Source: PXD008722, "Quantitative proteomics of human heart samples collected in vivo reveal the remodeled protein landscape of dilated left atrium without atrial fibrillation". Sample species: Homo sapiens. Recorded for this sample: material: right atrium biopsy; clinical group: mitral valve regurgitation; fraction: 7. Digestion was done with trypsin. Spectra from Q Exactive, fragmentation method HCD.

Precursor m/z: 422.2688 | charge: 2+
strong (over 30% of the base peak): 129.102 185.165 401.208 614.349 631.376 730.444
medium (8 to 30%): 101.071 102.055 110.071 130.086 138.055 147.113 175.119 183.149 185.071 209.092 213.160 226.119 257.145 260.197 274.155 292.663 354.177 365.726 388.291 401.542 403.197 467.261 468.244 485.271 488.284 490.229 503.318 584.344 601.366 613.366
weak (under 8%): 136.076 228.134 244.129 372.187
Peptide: IVQDKLK (0.99)
PTMs: none
Precursor mass error: +0.6 ppm
Share of listed intensity explained: 63%
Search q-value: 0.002
Protein's organism: Homo sapiens
Order not fixed by the main ion series: none
Peak assignments:
101.071	Imm-Q
129.102	y1-H2O
130.086	y1-NH3
147.113	y1
185.165	a2
213.160	b2
228.134	int. VQ
244.129	int. DK
260.197	y2
365.726	y6 2+
372.187	int. QDK
388.291	y3
485.271	int. QDKL
503.318	y4
584.344	b5
613.366	y5-H2O
614.349	y5-NH3
631.376	y5
730.444	y6